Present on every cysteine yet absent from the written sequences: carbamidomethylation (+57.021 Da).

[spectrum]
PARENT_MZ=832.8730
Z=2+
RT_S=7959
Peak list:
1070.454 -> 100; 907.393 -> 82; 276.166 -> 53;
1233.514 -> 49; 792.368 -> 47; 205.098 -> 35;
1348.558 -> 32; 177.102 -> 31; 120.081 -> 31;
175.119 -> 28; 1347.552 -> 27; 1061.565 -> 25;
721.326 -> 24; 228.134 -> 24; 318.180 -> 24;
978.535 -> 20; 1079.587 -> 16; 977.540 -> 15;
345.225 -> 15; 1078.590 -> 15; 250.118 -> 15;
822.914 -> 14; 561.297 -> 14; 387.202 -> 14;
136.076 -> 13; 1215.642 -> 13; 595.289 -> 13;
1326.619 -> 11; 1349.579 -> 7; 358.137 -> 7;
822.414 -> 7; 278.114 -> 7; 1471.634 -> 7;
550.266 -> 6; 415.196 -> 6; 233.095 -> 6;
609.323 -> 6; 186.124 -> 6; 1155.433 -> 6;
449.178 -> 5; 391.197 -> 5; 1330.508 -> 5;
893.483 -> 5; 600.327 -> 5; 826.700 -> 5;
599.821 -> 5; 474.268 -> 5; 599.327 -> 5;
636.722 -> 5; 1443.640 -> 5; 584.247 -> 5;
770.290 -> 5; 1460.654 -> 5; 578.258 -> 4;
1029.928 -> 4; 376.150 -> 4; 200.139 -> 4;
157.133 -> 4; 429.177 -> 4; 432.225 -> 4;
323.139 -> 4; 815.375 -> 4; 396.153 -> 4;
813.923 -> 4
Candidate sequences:
* GFLNYYDACSEGLR (0.99)
Chemical formula: C73H105N19O24S; Theoretical neutral mass: 1663.7301 Da; Error: +0.8 ppm; Backbone bonds with an ion: 11 of 13; Species: Homo sapiens; Measured neutral mass: 1663.731 Da; Residues the ladder does not order: G1-F2, G12-L13
Fragment assignments:
- 120.081: Imm-F
- 136.076: Imm-Y
- 175.119: y1+
- 177.102: a2+
- 200.139: int. LN-CO
- 205.098: b2+
- 228.134: int. LN
- 250.118: int. NY-CO
- 278.114: int. NY
- 318.180: b3+
- 345.225: y3+
- 391.197: int. LNY
- 415.196: b4-NH3+
- 432.225: b4+
- 474.268: y4+
- 561.297: y5+
- 578.258: b5-NH3+
- 595.289: b5+
- 721.326: y6+
- 792.368: y7+
- 907.393: y8+
- 1070.454: y9+
- 1233.514: y10+
- 1347.552: y11+
- 1348.558: y11+ isotope
- 1443.640: y12-NH3+
- 1460.654: y12+

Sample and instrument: The biological material was derived from Homo sapiens. Conditions of this sample: material: peripheral blood mononuclear cell nuclear extract; treatment: none (nuclear proteome); extract: nuclear extract, FASP digest; method: label-free, SAX fractionation; fraction: SAX pH 4. Fragmentation technique: HCD.